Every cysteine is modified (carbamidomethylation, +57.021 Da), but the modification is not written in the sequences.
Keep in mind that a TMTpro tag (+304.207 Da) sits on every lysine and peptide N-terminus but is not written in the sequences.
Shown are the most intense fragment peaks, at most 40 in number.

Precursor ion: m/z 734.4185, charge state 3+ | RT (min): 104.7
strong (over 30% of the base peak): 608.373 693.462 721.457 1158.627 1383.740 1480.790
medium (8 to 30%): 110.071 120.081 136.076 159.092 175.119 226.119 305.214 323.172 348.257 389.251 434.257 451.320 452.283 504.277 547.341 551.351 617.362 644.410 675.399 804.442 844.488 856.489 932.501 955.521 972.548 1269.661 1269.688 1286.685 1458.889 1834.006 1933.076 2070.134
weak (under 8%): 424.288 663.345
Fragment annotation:
imm F: 120.081
imm W: 159.092
y1: 175.119
int(PQ): 226.119
cleaved tag: 305.214
int(PPQ): 323.172
y3: 389.251
a1: 424.288
b1: 452.283
y4: 504.277
b2: 551.351
b3: 608.373
y5: 617.362
a4: 693.462
b4: 721.457
y7: 844.488
y8-NH3: 955.521
y8: 972.548
y9: 1158.627
y10-NH3: 1269.661
y10: 1286.685
y11: 1383.740
y12: 1480.790
Peptide call: FVGLPPQWQNILDTLR, confident, 99%
Mods: only the fixed ones | Elemental formula: C97[13C]7H162N24[15N]2O26 | Calculated monoisotopic mass: 2200.2329 Da | Matched intensity: 71% | From protein: non-specific serine/threonine protein kinase (Pak6, A0ABK0LCF1) | Protein's organism: Rattus norvegicus | Observed mass: 2200.234 Da | Order taken from the database: N10-I11, T14-L15

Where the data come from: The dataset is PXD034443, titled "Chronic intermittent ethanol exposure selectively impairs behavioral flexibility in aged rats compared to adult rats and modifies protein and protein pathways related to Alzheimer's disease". The sample was prepared from Rattus norvegicus. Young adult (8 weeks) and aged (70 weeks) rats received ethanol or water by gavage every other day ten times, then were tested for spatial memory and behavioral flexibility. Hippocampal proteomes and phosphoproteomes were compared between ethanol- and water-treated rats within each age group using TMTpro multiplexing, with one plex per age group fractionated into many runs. Sample conditions: material: hippocampus; time: aged (70 weeks old at start); tmt mix: ethanol gavage and water gavage rats; fraction: 24. The proteins were cleaved with trypsin. The mass spectrometer was Q Exactive HF.